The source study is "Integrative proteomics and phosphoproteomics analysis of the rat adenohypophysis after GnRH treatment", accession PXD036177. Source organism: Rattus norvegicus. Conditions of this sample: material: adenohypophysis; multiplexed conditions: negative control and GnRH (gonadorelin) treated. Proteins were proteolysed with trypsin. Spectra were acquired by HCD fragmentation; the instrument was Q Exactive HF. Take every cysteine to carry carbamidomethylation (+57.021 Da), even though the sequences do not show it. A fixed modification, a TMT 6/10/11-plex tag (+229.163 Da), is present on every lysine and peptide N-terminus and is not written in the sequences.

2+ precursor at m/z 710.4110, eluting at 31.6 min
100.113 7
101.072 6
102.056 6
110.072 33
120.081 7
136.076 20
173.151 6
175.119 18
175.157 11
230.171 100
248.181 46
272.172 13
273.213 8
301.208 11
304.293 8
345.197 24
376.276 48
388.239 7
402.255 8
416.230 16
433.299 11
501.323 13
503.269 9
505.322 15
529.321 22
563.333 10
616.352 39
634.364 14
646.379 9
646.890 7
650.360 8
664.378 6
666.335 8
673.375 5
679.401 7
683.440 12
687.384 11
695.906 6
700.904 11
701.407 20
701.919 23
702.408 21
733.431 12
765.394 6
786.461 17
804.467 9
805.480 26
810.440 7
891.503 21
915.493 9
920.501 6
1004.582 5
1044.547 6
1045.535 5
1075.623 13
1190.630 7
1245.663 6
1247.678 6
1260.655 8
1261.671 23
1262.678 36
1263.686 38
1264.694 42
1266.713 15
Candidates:
1) DAISAVEEK | 99%
Calculated mass: 1418.8023 Da; Matched intensity: 42%; Bonds covered: 8 of 8; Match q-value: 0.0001; Source protein: KIF-binding protein (Kifbp, Q4G074); Protein positions: 368-376; Stretches of unproven order: none
Interpreted peaks: 102.056 -> Imm-E, 230.171 -> whole tag, 345.197 -> b1, 376.276 -> y1, 388.239 -> a2, 416.230 -> b2, 501.323 -> a3, 505.322 -> y2, 529.321 -> b3, 616.352 -> b4, 634.364 -> y3, 687.384 -> b5, 701.407 -> precursor-H2O++, 733.431 -> y4, 786.461 -> b6, 804.467 -> y5, 891.503 -> y6, 915.493 -> b7, 1004.582 -> y7, 1044.547 -> b8, 1075.623 -> y8